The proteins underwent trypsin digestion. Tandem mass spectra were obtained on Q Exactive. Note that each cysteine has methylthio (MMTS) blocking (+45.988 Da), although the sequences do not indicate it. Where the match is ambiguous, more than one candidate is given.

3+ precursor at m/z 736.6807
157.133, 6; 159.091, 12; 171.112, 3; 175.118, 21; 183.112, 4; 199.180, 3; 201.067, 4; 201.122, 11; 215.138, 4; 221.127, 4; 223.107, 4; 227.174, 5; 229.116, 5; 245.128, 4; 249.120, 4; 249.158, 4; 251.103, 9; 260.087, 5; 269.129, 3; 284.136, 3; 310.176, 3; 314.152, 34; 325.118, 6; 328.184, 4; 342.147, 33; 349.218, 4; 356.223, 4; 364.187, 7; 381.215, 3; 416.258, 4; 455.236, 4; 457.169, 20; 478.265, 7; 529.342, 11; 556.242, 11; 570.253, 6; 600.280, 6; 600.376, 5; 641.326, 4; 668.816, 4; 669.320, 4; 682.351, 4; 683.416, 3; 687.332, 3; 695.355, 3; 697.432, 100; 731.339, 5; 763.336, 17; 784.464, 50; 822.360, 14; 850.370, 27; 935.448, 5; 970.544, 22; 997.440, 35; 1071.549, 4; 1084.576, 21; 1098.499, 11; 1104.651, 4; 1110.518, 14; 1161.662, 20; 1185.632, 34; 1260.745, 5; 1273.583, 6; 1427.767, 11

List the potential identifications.
TFKESNDIYIFSYFYDR
How sure: confident, 99%
Other candidates: none

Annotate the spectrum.
- 175.118: y1
- 221.127: a2
- 249.120: b2
- 349.218: a3
- 600.280: y4
- 763.336: y5
- 822.360: b7
- 850.370: y6
- 935.448: b8
- 997.440: y7
- 1098.499: b9
- 1110.518: y8
- 1273.583: y9